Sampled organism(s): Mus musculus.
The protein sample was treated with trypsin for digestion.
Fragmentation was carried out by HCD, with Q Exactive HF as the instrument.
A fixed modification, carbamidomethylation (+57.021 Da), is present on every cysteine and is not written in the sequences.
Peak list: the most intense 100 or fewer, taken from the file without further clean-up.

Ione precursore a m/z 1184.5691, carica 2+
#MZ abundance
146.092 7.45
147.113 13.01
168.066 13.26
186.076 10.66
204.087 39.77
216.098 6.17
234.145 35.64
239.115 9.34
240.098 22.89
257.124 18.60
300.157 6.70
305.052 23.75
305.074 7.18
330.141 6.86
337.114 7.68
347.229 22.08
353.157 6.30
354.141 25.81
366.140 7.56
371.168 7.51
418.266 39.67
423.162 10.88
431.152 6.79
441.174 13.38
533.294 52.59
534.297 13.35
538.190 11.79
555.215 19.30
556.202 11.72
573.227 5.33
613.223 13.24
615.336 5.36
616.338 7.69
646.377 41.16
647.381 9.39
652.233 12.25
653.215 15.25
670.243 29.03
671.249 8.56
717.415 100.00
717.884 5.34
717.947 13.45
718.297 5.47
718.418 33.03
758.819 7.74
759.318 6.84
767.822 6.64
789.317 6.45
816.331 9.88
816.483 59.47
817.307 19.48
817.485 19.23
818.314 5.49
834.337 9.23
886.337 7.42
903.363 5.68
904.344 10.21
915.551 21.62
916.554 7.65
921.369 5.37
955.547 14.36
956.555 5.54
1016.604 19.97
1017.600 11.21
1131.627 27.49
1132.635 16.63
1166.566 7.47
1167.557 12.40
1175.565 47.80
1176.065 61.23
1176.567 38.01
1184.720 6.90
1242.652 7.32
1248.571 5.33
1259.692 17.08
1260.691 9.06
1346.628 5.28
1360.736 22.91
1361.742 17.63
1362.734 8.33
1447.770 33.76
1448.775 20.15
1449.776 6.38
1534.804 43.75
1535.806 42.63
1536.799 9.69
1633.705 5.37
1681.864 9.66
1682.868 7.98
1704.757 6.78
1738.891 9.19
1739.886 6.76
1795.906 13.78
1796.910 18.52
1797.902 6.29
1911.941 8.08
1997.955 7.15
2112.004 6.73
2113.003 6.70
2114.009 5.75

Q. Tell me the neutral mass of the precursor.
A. From (m/z − 1.00728) × 2 we get 2367.124 Da.

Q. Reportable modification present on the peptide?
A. Yes. Modification list: deamidation on N5.

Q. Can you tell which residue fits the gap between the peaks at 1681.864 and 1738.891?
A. The gap amounts to 57.027; the matching residue is glycine (G) at residue mass 57.021.

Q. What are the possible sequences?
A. QQNSN[Deamidated]GGFSSTQDTVVALDALSK
ID confidence: 99%

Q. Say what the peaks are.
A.
147.113	y(1)
234.145	y(2)
239.115	b(2)-H2O
240.098	b(2)-NH3
257.124	b(2)
300.157	int ALD
330.141	int QNS
347.229	y(3)
353.157	b(3)-H2O
354.141	b(3)-NH3
371.168	b(3)
418.266	y(4)
441.174	b(4)-NH3
533.294	y(5)
534.297	y(5) isotope
555.215	b(5)-H2O
556.202	b(5)-NH3
573.227	b(5)
613.223	b(6)-NH3
646.377	y(6)
647.381	y(6) isotope
670.243	b(7)-NH3
671.249	b(7)-NH3 isotope
717.415	y(7)
816.331	b(8)-H2O
816.483	y(8)
817.307	b(8)-NH3
817.485	y(8) isotope
818.314	b(8)-NH3 isotope
834.337	b(8)
903.363	b(9)-H2O
904.344	b(9)-NH3
915.551	y(9)
916.554	y(9) isotope
921.369	b(9)
1016.604	y(10)
1017.600	y(10) isotope
1131.627	y(11)
1132.635	y(11) isotope
1175.565	p-H2O^2
1176.065	p-H2O^2 isotope
1176.567	p-H2O^2 2nd isotope
1242.652	y(12)-NH3
1259.692	y(12)
1260.691	y(12) isotope
1360.736	y(13)
1361.742	y(13) isotope
1362.734	y(13) 2nd isotope
1447.770	y(14)
1448.775	y(14) isotope
1449.776	y(14) 2nd isotope
1534.804	y(15)
1535.806	y(15) isotope
1536.799	y(15) 2nd isotope
1633.705	b(16)-H2O
1681.864	y(16)
1682.868	y(16) isotope
1704.757	b(17)-H2O
1738.891	y(17)
1739.886	y(17) isotope
1795.906	y(18)
1796.910	y(18) isotope
1797.902	y(18) 2nd isotope
1997.955	y(20)
2112.004	y(21)
2113.003	y(21) isotope
2114.009	y(21) 2nd isotope